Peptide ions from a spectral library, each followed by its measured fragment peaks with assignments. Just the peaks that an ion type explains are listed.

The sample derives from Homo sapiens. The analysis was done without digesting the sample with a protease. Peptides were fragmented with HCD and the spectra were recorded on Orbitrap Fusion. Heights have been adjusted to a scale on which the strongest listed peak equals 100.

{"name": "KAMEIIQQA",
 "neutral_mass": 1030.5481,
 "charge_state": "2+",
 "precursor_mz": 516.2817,
 "mz_array": [86.0964, 686.3903, 573.3073, 814.4490, 84.0444, 84.0807, 101.0709, 201.0872, 471.7581, 218.1138, 200.1032, 460.2229, 346.1724, 329.1461, 407.7287, 545.3124, 459.2571, 183.1130, 90.0549, 658.3967, 102.0549, 328.1621, 374.1750],
 "intensity_array": [100, 79, 73, 58, 54, 49, 44, 35, 34, 34, 30, 16, 16, 15, 15, 14, 12, 12, 11, 11, 10, 9, 9],
 "ann": ["L/I immonium", "b6", "b5", "b7", "E-H2O immonium", "K-NH3 immonium", "Q immonium", "y2-NH3", "b8++", "y2", "y2-H2O", "b4", "y3", "y3-NH3", "b7++", "a5", "y4", "b2-NH3", "y1", "a6", "E immonium", "y3-H2O", "internal-MEI"]}
How sure: 99%

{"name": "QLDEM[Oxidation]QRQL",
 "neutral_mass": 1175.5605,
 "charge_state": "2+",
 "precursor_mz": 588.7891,
 "mz_array": [579.7822, 935.4230, 871.4263, 214.1549, 544.3205, 691.3552, 416.2617, 86.0962, 523.2397, 225.1232, 242.1496, 627.3563, 84.0441, 900.3856, 101.0707, 756.3973, 245.0769, 224.1393, 820.3978, 340.1500, 527.2952, 399.2350, 514.7274, 1028.4421, 1048.5056, 984.5076, 674.3248, 339.1650, 468.2113, 260.1607, 217.0824, 450.2066],
 "intensity_array": [100, 36, 33, 20, 17, 16, 16, 14, 13, 13, 13, 12, 12, 12, 11, 10, 10, 9, 8, 8, 8, 6, 5, 5, 5, 4, 4, 4, 4, 4, 4, 4],
 "ann": ["p-H2O++", "y7", "y7-CH4SO", "a2", "y4", "y5", "y3", "L/I immonium", "b8++", "b2-NH3", "b2", "y5-CH4SO", "E-H2O immonium", "b7-NH3", "a1", "y6-CH4SO", "internal-DE", "b2-H2O", "y6", "b3-NH3", "y4-NH3", "y3-NH3", "b8-NH3++", "b8-NH3", "y8", "y8-CH4SO", "y5-NH3", "b3-H2O", "y7++", "y2", "internal-DE-CO", "b7-H2O++"]}
How sure: 99%

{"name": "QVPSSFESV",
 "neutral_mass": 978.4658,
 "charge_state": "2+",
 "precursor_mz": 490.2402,
 "mz_array": [205.1184, 118.0861, 775.3622, 120.0807, 200.1395, 548.2360, 84.0442, 102.0548, 862.3944, 254.1138, 228.1345, 101.0708, 844.3828, 752.3466, 646.3201, 757.3513, 210.1238, 272.1242, 734.3364, 635.2675, 187.1078, 628.3095, 499.2515, 316.1507],
 "intensity_array": [100, 67, 60, 39, 36, 30, 28, 26, 25, 25, 18, 18, 17, 16, 16, 14, 12, 11, 10, 10, 10, 9, 6, 6],
 "ann": ["y2", "y1", "b7", "F immonium", "a2", "internal-PSSFE", "E-H2O immonium", "E immonium", "b8", "internal-PSS-H2O", "b2", "a1", "b8-H2O", "y7", "b6", "b7-H2O", "b2-H2O", "internal-PSS", "y7-H2O", "internal-PSSFES", "y2-H2O", "b6-H2O", "b5", "y3-H2O"]}
How sure: 99%

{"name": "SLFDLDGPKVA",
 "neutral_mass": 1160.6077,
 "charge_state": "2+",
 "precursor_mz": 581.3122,
 "mz_array": [173.1285, 961.4985, 201.1235, 120.0807, 814.4308, 226.1552, 536.7885, 973.4988, 471.2929, 86.0963, 586.3203, 283.1769, 699.4043, 382.2452, 481.2537, 189.1234, 84.0806, 572.7942, 263.1028, 155.0815, 414.2717, 576.3039, 691.3302, 235.1079, 127.0865, 348.1921, 463.2194, 398.2038, 572.3066, 1072.5677, 325.2240, 487.2535, 317.2188, 376.1871, 229.1185],
 "intensity_array": [100, 80, 39, 35, 26, 25, 23, 19, 17, 17, 16, 13, 13, 12, 12, 11, 10, 9, 8, 6, 5, 5, 5, 5, 4, 4, 4, 4, 3, 3, 3, 2, 2, 2, 2],
 "ann": ["a2", "y9", "b2", "F immonium", "y8", "internal-PK", "b10++", "b9", "y5", "L/I immonium", "y6", "internal-GPK", "y7", "internal-GPKV", "y9++", "y2", "K-NH3 immonium", "p-NH3++", "internal-FD", "internal-GP", "y4", "b5", "b6", "internal-FD-CO", "internal-GP-CO", "b3", "b4", "internal-DGPK", "p-H2O++", "b10", "internal-PKV", "b9++", "y3", "internal-LFD", "internal-DL"]}
How sure: 99%